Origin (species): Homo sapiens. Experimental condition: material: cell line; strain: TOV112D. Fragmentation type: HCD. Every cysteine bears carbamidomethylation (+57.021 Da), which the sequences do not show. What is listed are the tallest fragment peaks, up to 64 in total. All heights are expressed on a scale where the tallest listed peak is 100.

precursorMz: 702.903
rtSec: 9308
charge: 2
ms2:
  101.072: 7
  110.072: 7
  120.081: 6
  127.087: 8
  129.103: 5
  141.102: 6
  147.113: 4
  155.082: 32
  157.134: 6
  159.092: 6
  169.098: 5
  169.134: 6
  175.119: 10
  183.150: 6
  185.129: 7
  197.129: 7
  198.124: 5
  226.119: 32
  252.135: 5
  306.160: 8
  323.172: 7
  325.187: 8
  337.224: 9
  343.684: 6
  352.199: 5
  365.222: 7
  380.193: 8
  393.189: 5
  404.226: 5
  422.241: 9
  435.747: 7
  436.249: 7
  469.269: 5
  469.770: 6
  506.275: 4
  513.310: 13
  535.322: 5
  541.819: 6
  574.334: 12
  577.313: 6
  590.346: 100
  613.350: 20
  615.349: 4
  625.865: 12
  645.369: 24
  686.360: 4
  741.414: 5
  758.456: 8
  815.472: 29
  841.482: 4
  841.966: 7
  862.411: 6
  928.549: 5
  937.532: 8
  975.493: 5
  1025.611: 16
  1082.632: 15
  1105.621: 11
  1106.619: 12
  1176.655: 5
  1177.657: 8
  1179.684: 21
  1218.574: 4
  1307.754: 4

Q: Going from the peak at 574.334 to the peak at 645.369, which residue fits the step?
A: A residue mass of 71.037, that of alanine (A), matches the observed gap of 71.035.

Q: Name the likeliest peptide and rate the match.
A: PGAPGPLGIAGITGAR
Est. probability: 0.99

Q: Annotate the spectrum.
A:
- y13 2+, 590.346
- b3, 226.119
- b2, 155.082
- y9, 815.472
- y7, 645.369
- y13, 1179.684
- y11, 1025.611
- y12, 1082.632
- y11 2+, 513.310
- y6, 574.334
- y14 2+, 625.865
- y1, 175.119
- internal PGPLG, 422.241
- y8, 758.456
- internal GPLG, 325.187
- b5, 380.193
- a2, 127.087
- internal IA, 185.129
- b4, 323.172
- internal IA-CO, 157.134
- y12 2+, 541.819
- internal AP-CO, 141.102
- y4, 404.226
- internal AP, 169.098
- a3, 198.124
- internal PGP, 252.135
- a5, 352.199
- internal PGPLGI, 535.322
- y15, 1307.754

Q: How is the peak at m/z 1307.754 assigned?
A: Ion y15 is the peak at m/z 1307.754: the last 15 residues (GAPGPLGIAGITGAR), charge 1+.

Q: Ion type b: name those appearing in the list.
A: b2, b3, b4 and b5.

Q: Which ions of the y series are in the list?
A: y1, y4, y6, y7, y8, y9, y11, y12, y13, y14 and y15.

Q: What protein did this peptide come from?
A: Collagen alpha-1(III) chain (COL3A1, P02461), residues 941 to 956.